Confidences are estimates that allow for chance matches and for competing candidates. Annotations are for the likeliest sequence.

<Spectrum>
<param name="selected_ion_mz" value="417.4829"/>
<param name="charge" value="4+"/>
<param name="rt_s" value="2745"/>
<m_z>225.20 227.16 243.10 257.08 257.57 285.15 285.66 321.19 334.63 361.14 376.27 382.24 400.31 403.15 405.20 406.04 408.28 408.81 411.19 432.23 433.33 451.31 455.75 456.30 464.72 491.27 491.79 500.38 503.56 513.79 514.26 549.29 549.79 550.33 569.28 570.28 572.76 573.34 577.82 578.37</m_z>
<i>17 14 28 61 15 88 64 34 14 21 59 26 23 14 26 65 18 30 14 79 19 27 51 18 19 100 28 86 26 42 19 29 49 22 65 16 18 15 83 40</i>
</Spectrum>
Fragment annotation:
mz,ion
361.14,y2 +WR
432.23,y3 +A
569.28,y4 +H
513.79,y9^2
549.29,y10^2 +A
577.82,y11^2 +G
376.27,b1 +(tmtpro)-A
321.19,b4^2 +HGA
464.72,b7^2 +SVT
500.38,b8^2 +A
433.33,y3 iso1
Possible identities:
1. (tmtpro)-AHGASVTAVHAWR (confidence 99%)
Mods: a TMTpro tag on the N-terminus | Monoisotopic mass: 1665.9024 Da | Precursor mass error: +0.0 ppm | Bonds covered: 9 of 12 | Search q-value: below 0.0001 | Neutral mass: 1665.902 Da | Order not fixed by the main ion series: S5-T7, W12-R13

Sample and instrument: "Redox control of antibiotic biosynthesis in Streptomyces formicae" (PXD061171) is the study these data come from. Origin (species): Streptomyces formicae. Sample conditions: material: whole-cell biomass; medium: SFM agar; time: 5 days growth. Digestion protease: trypsin. Tandem mass spectra were obtained on Orbitrap Eclipse by means of CID fragmentation. Fragment tolerance: 0.5 m/z.